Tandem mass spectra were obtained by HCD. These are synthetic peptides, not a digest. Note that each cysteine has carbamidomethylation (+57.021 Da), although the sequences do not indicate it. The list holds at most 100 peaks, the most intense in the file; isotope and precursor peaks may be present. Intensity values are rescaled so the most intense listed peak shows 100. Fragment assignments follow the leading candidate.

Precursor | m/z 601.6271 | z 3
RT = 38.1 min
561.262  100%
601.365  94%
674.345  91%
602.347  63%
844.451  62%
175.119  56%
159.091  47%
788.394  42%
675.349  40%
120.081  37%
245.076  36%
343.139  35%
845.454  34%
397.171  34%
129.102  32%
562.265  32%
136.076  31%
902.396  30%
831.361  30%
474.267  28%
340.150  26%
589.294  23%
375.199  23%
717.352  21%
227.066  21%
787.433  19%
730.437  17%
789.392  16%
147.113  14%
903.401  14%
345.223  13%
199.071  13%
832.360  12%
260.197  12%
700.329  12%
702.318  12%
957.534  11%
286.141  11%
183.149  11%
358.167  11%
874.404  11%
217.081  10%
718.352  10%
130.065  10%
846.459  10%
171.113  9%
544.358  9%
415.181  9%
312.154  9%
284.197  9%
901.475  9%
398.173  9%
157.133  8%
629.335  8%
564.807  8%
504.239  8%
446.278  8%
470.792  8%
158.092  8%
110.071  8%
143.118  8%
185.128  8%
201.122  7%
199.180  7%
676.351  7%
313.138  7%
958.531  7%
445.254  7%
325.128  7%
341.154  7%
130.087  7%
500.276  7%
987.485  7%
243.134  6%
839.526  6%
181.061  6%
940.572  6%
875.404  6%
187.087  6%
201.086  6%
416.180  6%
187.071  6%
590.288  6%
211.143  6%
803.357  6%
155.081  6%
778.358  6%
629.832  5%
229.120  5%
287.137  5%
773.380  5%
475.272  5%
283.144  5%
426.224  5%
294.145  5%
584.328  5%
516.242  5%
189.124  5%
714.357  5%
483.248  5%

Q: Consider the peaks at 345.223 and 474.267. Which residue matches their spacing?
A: They sit 129.044 apart, and that matches glutamate (E) (residue mass 129.043).

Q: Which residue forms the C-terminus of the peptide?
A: Arginine [R].

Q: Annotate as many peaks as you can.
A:
mz,ion
175.119,y1
345.223,y3
474.267,y4
589.294,y5
717.352,y6
788.394,y7
901.475,y8
516.242,b4
702.318,b5
831.361,b6
902.396,b7
158.092,y1-NH3
229.120,y4-NH3(2+)
286.141,y5-H2O(2+)
700.329,y6-NH3
874.404,a7
415.181,internal DEGL
159.091,imm. W
475.272,y4 iso1
718.352,y6 iso1
789.392,y7 iso1
832.360,b6 iso1
875.404,a7 iso1
903.401,b7 iso1

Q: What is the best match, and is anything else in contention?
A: ERETWEALAQDEGLR
Estimated confidence: 0.99

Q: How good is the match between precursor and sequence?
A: 0.0 ppm, based on a calculated m/z of 601.6271.

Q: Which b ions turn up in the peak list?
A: b4, b5, b6 and b7.